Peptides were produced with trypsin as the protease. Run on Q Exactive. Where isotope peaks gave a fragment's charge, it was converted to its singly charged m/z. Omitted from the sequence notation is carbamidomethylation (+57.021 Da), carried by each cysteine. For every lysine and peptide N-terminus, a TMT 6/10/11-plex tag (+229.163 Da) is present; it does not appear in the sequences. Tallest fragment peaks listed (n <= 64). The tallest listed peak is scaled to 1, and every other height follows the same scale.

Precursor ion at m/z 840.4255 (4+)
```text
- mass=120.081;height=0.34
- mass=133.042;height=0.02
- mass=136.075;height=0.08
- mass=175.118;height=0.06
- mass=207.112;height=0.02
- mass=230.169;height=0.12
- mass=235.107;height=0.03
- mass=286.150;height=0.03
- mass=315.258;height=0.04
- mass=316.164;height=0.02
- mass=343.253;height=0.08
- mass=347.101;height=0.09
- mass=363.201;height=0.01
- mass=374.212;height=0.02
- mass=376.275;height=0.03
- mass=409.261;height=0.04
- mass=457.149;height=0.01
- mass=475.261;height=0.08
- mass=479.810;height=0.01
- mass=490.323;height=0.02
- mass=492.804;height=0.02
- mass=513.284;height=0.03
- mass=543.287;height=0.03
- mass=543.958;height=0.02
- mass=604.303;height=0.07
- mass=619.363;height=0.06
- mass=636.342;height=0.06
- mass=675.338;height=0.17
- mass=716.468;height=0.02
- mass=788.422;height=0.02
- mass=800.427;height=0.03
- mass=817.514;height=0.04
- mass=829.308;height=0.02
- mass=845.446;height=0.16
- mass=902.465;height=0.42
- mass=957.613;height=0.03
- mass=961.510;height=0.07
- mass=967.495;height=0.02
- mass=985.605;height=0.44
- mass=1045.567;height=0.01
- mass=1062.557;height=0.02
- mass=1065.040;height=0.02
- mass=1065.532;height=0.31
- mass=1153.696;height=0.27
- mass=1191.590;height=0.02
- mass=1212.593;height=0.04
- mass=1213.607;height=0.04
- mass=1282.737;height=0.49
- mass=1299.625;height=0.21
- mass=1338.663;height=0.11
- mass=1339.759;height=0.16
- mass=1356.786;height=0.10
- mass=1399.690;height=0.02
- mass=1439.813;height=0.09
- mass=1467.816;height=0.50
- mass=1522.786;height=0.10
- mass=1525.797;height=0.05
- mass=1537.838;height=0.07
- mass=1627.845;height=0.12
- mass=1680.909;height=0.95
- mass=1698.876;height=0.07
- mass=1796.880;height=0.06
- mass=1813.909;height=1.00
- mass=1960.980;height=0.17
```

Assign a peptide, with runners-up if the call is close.
EKTPAPAEGQCADFVSFYGGLAETAQR - confident, 98%

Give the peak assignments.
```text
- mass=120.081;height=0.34 [imm F]
- mass=133.042;height=0.02 [imm C(cam)]
- mass=136.075;height=0.08 [imm Y]
- mass=175.118;height=0.06 [y1]
- mass=207.112;height=0.02 [int. SF-CO]
- mass=230.169;height=0.12 [tag ion]
- mass=235.107;height=0.03 [int. SF]
- mass=286.150;height=0.03 [y2-NH3]
- mass=315.258;height=0.04 [?]
- mass=316.164;height=0.02 [?]
- mass=343.253;height=0.08 [?]
- mass=347.101;height=0.09 [int. CAD]
- mass=363.201;height=0.01 [?]
- mass=374.212;height=0.02 [y3]
- mass=376.275;height=0.03 [?]
- mass=409.261;height=0.04 [b3^2+]
- mass=457.149;height=0.01 [?]
- mass=475.261;height=0.08 [y4]
- mass=479.810;height=0.01 [?]
- mass=490.323;height=0.02 [?]
- mass=492.804;height=0.02 [?]
- mass=513.284;height=0.03 [?]
- mass=543.287;height=0.03 [?]
- mass=543.958;height=0.02 [?]
- mass=604.303;height=0.07 [y5]
- mass=619.363;height=0.06 [?]
- mass=636.342;height=0.06 [?]
- mass=675.338;height=0.17 [y6]
- mass=716.468;height=0.02 [b2]
- mass=788.422;height=0.02 [y7]
- mass=800.427;height=0.03 [?]
- mass=817.514;height=0.04 [b3]
- mass=829.308;height=0.02 [?]
- mass=845.446;height=0.16 [y8]
- mass=902.465;height=0.42 [y9]
- mass=957.613;height=0.03 [a5]
- mass=961.510;height=0.07 [?]
- mass=967.495;height=0.02 [?]
- mass=985.605;height=0.44 [b5]
- mass=1045.567;height=0.01 [?]
- mass=1062.557;height=0.02 [?]
- mass=1065.040;height=0.02 [b16-H2O^2+]
- mass=1065.532;height=0.31 [y10]
- mass=1153.696;height=0.27 [b7]
- mass=1191.590;height=0.02 [?]
- mass=1212.593;height=0.04 [y11]
- mass=1213.607;height=0.04 [?]
- mass=1282.737;height=0.49 [b8]
- mass=1299.625;height=0.21 [y12]
- mass=1338.663;height=0.11 [?]
- mass=1339.759;height=0.16 [b9]
- mass=1356.786;height=0.10 [?]
- mass=1399.690;height=0.02 [?]
- mass=1439.813;height=0.09 [a10]
- mass=1467.816;height=0.50 [b10]
- mass=1522.786;height=0.10 [?]
- mass=1525.797;height=0.05 [?]
- mass=1537.838;height=0.07 [?]
- mass=1627.845;height=0.12 [b11]
- mass=1680.909;height=0.95 [?]
- mass=1698.876;height=0.07 [b12]
- mass=1796.880;height=0.06 [b13-NH3]
- mass=1813.909;height=1.00 [b13]
- mass=1960.980;height=0.17 [b14]
```